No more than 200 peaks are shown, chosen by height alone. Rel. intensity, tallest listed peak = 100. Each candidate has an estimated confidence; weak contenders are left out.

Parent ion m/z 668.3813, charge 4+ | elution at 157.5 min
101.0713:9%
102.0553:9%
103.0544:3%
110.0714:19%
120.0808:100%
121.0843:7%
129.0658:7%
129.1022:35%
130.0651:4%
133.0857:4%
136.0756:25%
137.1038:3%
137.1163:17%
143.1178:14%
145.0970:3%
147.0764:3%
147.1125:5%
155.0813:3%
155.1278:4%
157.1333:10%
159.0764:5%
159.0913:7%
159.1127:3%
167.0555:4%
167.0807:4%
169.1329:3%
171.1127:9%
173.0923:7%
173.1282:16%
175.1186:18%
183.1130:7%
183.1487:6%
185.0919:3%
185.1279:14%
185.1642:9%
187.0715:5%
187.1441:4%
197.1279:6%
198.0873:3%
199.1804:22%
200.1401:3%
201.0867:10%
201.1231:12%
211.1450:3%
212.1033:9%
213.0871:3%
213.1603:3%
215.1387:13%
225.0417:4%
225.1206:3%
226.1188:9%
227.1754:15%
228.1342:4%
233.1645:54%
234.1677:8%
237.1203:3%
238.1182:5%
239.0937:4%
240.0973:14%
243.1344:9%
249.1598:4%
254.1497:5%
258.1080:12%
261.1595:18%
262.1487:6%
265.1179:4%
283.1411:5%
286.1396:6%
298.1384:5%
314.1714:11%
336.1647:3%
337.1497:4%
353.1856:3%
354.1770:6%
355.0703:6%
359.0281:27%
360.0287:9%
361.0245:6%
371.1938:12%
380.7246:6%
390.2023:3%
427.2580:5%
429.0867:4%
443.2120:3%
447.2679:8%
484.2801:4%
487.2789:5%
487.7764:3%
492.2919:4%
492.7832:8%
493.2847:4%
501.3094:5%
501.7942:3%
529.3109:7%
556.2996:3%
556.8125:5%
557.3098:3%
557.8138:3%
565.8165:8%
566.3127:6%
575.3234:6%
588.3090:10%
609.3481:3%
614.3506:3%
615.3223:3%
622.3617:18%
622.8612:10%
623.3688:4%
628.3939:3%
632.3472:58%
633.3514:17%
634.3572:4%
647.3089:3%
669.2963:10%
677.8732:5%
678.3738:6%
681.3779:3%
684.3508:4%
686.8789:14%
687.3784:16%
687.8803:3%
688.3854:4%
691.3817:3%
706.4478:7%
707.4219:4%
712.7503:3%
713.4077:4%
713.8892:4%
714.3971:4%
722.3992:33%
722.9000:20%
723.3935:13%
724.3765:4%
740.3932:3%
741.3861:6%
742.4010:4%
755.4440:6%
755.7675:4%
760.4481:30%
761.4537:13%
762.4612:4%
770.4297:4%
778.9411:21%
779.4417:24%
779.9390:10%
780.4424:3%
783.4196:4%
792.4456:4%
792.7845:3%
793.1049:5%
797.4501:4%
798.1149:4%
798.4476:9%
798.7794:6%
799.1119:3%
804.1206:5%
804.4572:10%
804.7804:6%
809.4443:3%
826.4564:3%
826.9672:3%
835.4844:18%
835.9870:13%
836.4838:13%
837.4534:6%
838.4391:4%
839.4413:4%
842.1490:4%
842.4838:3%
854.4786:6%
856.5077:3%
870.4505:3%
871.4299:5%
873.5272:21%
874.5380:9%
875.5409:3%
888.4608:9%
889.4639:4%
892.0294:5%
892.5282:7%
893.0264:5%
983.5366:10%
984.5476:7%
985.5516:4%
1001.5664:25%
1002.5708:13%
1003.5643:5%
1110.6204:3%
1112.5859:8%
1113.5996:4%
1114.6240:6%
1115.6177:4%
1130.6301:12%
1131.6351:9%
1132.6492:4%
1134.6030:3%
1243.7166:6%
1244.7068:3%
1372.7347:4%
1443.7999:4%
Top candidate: FLEQQNKILLAELEQLKGQGKSR (0.99)
Mods: none
Formula: C118H200N34O36
Mass error: +3.6 ppm
Matched intensity: 60%
Cleavages seen: 16 of 22
Protein match: Vimentin (VIM, P08670)
Taxon: Homo sapiens
Measured neutral mass: 2669.496 Da
Residues whose order the peaks leave open: F1-L2, Q4-K7, E14-Q15, G20-K21
Assignments: 175.1186 y1 | 262.1487 y2 | 447.2679 y4 | 575.3234 y5 | 632.3472 y6 | 760.4481 y7 | 380.7246 y7++ | 254.1497 y7+++ | 873.5272 y8 | 1130.6301 y10 | 565.8165 y10++ | 1243.7166 y11 | 622.3617 y11++ | 1372.7347 y12 | 686.8789 y12++ | 1443.7999 y13 | 722.3992 y13++ | 778.9411 y14++ | 835.4844 y15++ | 892.0294 y16++ | 804.1206 y21+++ | 261.1595 b2 | 390.2023 b3 | 888.4608 b7 | 1114.6240 b9 | 614.3506 b10++ | 714.3971 b12++ | 615.3223 y6-NH3 | 856.5077 y8-NH3 | 492.2919 y9-H2O++ | 492.7832 y9-NH3++ | 556.8125 y10-H2O++ | 677.8732 y12-H2O++ | 678.3738 y12-NH3++ | 713.8892 y13-NH3++ | 770.4297 y14-NH3++ | 870.4505 b7-H2O | 871.4299 b7-NH3 | 983.5366 b8-H2O | 826.4564 b14-H2O++ | 233.1645 a2 | 157.1333 internal LA-CO | 173.0923 internal AE-CO | 185.1279 internal LA | 199.1804 internal IL-CO | 201.0867 internal AE | 215.1387 internal LE-CO | 227.1754 internal IL | 240.0973 internal EQ-H2O | 243.1344 internal LE | 258.1080 internal EQ | 314.1714 internal LAE | 371.1938 internal LEQ | 427.2580 internal LLAE | 443.2120 internal AELE | 484.2801 internal LEQL | 101.0713 imm(Q) | 102.0553 imm(E) | 120.0808 imm(F) | 121.0843 imm(F) isotope | 234.1677 a2 isotope | 493.2847 y9-NH3++ isotope | 557.3098 y10-H2O++ isotope | 557.8138 y10-H2O++ 2nd isotope | 566.3127 y10++ isotope | 622.8612 y11++ isotope | 623.3688 y11++ 2nd isotope | 633.3514 y6 isotope | 634.3572 y6 2nd isotope | 687.3784 y12++ isotope | 687.8803 y12++ 2nd isotope | 688.3854 y12++ 3rd isotope | 722.9000 y13++ isotope | 761.4537 y7 isotope | 762.4612 y7 2nd isotope | 779.4417 y14++ isotope | 779.9390 y14++ 2nd isotope | 780.4424 y14++ 3rd isotope | 804.4572 y21+++ isotope | 835.9870 y15++ isotope | 836.4838 y15++ 2nd isotope | 874.5380 y8 isotope | 875.5409 y8 2nd isotope | 889.4639 b7 isotope | 892.5282 y16++ isotope | 893.0264 y16++ 2nd isotope | 984.5476 b8-H2O isotope | 985.5516 b8-H2O 2nd isotope | 1115.6177 b9 isotope | 1131.6351 y10 isotope

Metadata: Species sampled: Homo sapiens. The sample: material: breast tumour tissue (FFPE) spiked with super-SILAC mix. Protease for the digest: trypsin. Spectra were acquired by HCD fragmentation.